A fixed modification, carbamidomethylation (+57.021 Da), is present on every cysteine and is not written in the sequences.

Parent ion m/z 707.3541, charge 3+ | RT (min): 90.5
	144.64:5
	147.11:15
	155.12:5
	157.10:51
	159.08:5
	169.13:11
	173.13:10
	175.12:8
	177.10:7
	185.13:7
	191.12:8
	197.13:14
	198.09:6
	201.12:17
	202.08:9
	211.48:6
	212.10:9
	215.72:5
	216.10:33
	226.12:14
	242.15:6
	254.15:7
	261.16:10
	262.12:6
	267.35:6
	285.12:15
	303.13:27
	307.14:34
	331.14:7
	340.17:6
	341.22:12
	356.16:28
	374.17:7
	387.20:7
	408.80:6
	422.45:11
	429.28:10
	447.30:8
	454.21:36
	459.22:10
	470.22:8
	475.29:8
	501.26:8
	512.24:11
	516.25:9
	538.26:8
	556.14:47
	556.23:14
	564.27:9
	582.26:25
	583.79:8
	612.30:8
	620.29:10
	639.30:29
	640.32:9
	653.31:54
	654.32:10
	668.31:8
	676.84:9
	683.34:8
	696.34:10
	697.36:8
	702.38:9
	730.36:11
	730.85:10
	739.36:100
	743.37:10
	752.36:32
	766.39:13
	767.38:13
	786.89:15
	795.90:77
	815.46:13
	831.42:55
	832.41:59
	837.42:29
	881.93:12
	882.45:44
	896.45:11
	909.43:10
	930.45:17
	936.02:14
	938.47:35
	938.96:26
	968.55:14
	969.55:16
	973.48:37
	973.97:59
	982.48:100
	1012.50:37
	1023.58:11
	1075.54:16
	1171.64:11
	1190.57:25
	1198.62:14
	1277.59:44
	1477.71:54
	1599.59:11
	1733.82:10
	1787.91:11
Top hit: (+43.01)-ISNTAISISDHTALAQFCK
Posterior probability: 0.99
Could also be: none
Mods: carbamylation on the N-terminus | Elemental formula: C90H146N26O31S | Calculated monoisotopic mass: 2119.0368 Da | Error: +1.7 ppm | Matched intensity: 60% | Bond coverage: 17 of 18 | Protein: Trifunctional purine biosynthetic protein adenosine-3 (GART, P22102) | Taxon: Homo sapiens | Order not shown by the fragments: S7-I8
Annotation: 982.48 -> y18^2; 739.36 -> y13^2; 795.90 -> y14^2; 973.97 -> y18-17^2; 831.42 -> y15^2; 1477.71 -> y13; 653.31 -> y5; 157.10 -> b1; 1277.59 -> y11; 973.48 -> y18-18^2; 454.21 -> y3; 938.47 -> y8; 307.14 -> y2; 216.10 -> internal NT; 639.30 -> y11^2; 837.42 -> y7; 303.13 -> internal SNT; 938.96 -> y17^2; 582.26 -> y4; 1190.57 -> y10; 201.12 -> internal IS; 930.45 -> y17-17^2; 1075.54 -> y9; 147.11 -> y1; 786.89 -> y14-18^2; 285.12 -> internal SNT-18; 226.12 -> b2-18; 766.39 -> y6; 881.93 -> y16^2; 512.24 -> b5-18; 730.36 -> y13-18^2; 730.85 -> y13-17^2; 459.22 -> b4; 173.13 -> internal IS-28; 202.08 -> internal SN; 374.17 -> internal SNTA; 185.13 -> internal AI; 198.09 -> internal NT-18; 340.17 -> b3-18

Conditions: This sample is of Homo sapiens origin. The sample: strain: NB4; material: cells; medium: RPMI-1640; method: label-free nanoLC-MS/MS, Q Exactive, Top10 HCD. For digestion, trypsin was used. The fragmentation method was HCD.